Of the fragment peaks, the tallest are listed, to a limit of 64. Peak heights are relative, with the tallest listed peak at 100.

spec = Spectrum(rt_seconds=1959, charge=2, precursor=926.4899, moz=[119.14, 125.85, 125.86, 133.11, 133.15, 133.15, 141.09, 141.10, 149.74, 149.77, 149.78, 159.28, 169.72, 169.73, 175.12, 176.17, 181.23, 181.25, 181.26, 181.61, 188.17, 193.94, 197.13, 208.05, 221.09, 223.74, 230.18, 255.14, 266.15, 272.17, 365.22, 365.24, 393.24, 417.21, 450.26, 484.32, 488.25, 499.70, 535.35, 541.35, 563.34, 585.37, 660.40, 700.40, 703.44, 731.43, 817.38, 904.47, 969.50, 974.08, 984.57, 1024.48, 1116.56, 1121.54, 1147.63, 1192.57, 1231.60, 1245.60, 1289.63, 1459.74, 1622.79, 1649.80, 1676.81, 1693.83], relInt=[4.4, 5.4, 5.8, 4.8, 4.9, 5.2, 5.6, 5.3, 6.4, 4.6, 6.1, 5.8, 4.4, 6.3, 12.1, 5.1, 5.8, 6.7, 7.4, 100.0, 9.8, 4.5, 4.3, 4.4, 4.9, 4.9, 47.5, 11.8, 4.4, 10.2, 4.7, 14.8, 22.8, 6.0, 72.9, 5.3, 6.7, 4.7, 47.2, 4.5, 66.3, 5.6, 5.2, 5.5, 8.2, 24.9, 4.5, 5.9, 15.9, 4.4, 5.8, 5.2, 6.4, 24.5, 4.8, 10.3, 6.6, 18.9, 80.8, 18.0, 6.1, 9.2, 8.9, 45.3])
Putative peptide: [TMT6plex]-YGLPAPVGYAC[Carbamidomethyl]TTPR
Match confidence: high, 99%
Modified residues: a TMT 6/10/11-plex tag on the N-terminus and carbamidomethylation on C11 | Theoretical neutral mass: 1850.9552 Da | Precursor mass error: +5.4 ppm | Explained intensity: 50% | Bond coverage: 10 of 14 | From protein: Succinate--CoA ligase [ADP-forming] subunit beta (sucC, P0A838) | Location: 15-29 | Organism: Escherichia coli
Ions assigned:
175.12	y1
197.13	internal-PV
221.09	internal-GY
255.14	y2-17
266.15	internal-PAP
272.17	y2
365.22	internal-PAPV
393.24	b1
417.21	internal-PVGY
450.26	b2
488.25	internal-PVGYA
535.35	a3
563.34	b3
660.40	b4
731.43	b5
984.57	b8
1024.48	y9
1121.54	y10
1147.63	b9
1192.57	y11
1289.63	y12
1459.74	y14

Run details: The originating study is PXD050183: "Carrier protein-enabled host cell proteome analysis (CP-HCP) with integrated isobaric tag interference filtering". Species of origin: Escherichia coli. Sample details: strain: DH5-alpha; material: cell lysate digest; medium: LB broth. Digestion: trypsin. Setup: Orbitrap Fusion, HCD.